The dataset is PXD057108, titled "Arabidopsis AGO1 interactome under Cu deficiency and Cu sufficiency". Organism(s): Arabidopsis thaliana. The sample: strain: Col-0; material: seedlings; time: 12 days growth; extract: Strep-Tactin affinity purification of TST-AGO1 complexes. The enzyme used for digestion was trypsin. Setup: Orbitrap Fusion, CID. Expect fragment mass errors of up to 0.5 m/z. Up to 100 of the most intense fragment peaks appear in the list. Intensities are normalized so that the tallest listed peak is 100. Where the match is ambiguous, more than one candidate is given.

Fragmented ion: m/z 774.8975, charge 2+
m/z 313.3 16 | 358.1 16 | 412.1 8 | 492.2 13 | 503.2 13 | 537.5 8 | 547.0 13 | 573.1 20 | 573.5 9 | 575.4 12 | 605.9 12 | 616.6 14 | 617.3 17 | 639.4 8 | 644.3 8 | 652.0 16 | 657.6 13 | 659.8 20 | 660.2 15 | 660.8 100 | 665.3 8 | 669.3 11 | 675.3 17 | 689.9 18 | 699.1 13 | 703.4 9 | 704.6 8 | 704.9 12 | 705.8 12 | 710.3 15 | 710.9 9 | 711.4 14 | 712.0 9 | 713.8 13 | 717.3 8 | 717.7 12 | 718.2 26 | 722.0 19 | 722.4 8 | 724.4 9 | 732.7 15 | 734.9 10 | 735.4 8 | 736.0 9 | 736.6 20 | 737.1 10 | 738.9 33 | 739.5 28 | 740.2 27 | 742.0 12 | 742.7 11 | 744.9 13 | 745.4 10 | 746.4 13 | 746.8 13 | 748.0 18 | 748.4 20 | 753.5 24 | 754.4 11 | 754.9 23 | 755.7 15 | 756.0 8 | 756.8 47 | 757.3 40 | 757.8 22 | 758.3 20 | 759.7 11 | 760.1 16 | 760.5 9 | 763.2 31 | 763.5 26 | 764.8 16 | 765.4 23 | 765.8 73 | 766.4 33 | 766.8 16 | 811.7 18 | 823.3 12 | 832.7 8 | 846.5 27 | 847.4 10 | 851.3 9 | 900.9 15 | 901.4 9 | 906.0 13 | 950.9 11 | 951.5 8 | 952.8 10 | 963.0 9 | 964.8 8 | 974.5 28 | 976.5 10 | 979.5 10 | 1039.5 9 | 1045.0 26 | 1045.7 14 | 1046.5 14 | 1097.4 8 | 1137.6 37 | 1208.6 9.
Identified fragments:
358.1	y3 +NPK
573.5	y5 +SQ
846.5	y7 +C(cam)L
974.5	y8 +Q
1137.6	y9 +Y
1208.6	y10 +A
412.1	b5
575.4	b6 +Y
703.4	b7 +Q
976.5	b9 +C(cam)L
1046.5	b10-NH3
313.3	a4
765.8	parent-H2O 2+
847.4	y7 M+1
Leading candidate: VAGLAYQC(cam)LSQNPK, near certain, 99%
Modified residues: carbamidomethylation on C8; Elemental formula: C67H109N19O21S; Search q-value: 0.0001; Measured neutral mass: 1547.780 Da; Residues whose order the peaks leave open: V1-L4, C8-L9, S10-Q11, N12-K14